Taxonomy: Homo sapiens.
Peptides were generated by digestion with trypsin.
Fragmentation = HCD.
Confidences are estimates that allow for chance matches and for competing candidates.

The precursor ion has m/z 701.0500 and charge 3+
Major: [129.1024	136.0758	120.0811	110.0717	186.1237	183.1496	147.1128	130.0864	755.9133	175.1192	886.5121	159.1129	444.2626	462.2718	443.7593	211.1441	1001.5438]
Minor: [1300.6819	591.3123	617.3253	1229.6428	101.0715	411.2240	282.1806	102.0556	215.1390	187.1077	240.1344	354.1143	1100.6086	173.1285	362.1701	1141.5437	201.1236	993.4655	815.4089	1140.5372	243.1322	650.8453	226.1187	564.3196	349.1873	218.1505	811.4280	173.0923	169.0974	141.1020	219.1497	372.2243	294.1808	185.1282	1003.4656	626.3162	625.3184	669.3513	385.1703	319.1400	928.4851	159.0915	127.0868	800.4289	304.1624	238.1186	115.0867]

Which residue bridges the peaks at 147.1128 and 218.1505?
That is a gap of 71.0377, so it matches alanine (A) (residue mass 71.0371).

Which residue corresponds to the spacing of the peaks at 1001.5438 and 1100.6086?
Gap of 99.0648 observed, consistent with residue mass 99.0684 for valine (V).

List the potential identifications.
* YGKLEPLAEVDLRPQSSAK	0.99

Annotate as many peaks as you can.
{"Q immonium": 101.0715, "E immonium": 102.0556, "y1-H2O": 129.1024, "y1-NH3": 130.0864, "Y immonium": 136.0758, "y1": 147.1128, "y2-NH3": 201.1236, "y2": 218.1505, "internal PLA": 282.1806, "b3": 349.1873, "internal EPLA": 411.2240, "y8++": 443.7593, "b4-H2O": 444.2626, "b4": 462.2718, "b5": 591.3123, "y6": 617.3253, "internal PLAEVD": 625.3184, "y12++": 650.8453, "y14++": 755.9133, "y15-H2O++": 811.4280, "y8": 886.5121, "b9": 1001.5438, "b10": 1100.6086, "y11": 1229.6428, "y12": 1300.6819}

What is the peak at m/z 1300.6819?
The identity of the m/z 1300.6819 peak is y12: the last 12 residues (AEVDLRPQSSAK), charge 1+.